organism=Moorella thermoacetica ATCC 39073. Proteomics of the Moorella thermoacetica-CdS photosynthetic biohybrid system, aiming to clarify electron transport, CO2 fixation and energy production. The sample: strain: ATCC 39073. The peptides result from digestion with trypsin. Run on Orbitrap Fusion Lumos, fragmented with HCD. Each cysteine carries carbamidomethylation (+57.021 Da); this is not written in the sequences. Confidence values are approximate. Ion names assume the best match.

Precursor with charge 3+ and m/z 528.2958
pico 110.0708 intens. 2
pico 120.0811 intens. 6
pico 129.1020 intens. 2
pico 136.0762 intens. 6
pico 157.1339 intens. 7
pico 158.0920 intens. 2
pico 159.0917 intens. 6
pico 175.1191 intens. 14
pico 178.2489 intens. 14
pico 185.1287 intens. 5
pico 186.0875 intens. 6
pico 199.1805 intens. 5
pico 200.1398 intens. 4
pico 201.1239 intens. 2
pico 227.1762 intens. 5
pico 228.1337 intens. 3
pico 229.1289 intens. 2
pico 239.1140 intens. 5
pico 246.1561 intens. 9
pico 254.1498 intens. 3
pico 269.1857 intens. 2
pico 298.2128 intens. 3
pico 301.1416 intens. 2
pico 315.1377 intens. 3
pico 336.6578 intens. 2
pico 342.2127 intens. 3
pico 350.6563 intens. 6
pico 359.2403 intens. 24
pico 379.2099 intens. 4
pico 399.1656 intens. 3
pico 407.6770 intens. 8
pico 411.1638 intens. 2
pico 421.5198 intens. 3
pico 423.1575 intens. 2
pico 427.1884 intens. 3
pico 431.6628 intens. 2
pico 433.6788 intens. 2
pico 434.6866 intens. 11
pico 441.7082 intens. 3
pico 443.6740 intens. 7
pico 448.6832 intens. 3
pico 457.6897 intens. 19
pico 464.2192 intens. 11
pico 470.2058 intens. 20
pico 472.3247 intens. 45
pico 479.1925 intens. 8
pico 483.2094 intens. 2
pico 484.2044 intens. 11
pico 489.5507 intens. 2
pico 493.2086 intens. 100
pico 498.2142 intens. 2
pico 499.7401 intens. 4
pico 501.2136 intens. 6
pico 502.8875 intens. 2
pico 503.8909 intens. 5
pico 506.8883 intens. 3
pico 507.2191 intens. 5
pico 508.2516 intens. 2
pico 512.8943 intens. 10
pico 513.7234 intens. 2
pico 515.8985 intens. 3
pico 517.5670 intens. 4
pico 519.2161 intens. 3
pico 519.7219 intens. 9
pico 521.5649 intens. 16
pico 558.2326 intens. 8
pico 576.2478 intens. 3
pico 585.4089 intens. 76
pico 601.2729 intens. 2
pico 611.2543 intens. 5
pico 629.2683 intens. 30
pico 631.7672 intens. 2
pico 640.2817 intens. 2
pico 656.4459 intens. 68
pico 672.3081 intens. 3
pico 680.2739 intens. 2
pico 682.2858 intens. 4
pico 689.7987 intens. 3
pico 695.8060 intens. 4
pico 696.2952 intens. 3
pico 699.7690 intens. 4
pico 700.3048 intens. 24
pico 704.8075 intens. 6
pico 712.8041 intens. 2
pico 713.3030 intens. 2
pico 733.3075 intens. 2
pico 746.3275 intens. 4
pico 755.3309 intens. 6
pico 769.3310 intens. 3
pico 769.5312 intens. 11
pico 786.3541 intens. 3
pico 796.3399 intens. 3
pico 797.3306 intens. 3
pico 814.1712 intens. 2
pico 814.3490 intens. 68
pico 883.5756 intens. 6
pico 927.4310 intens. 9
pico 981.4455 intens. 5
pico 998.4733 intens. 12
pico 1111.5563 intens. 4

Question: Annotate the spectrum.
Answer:
m/z 110.0708: immonium H
m/z 120.0811: immonium F
m/z 157.1339: int(LA-CO)
m/z 158.0920: y1-NH3
m/z 175.1191: y1
m/z 185.1287: int(LA)
m/z 186.0875: int(AN)
m/z 199.1805: int(LL-CO)
m/z 200.1398: int(NL-CO)
m/z 227.1762: int(LL)
m/z 228.1337: int(NL)
m/z 229.1289: y2-NH3
m/z 239.1140: b2
m/z 246.1561: y2
m/z 298.2128: int(LAL)
m/z 315.1377: b6²⁺
m/z 342.2127: y3-NH3
m/z 350.6563: b7²⁺
m/z 359.2403: y3
m/z 399.1656: b8-NH3²⁺
m/z 407.6770: b8²⁺
m/z 411.1638: b4
m/z 464.2192: b9²⁺
m/z 472.3247: y4
m/z 499.7401: b10²⁺
m/z 558.2326: b5
m/z 585.4089: y5
m/z 601.2729: a6
m/z 611.2543: b6-H2O
m/z 629.2683: b6
m/z 656.4459: y6
m/z 672.3081: a7
m/z 700.3048: b7
m/z 769.5312: y7
m/z 786.3541: a8
m/z 796.3399: b8-H2O
m/z 814.3490: b8
m/z 883.5756: y8
m/z 927.4310: b9
m/z 981.4455: b10-NH3
m/z 998.4733: b10
m/z 1111.5563: b11

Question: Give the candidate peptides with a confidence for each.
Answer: THGDFAANLALLLAR
Estimated confidence: 0.99
Could also be: -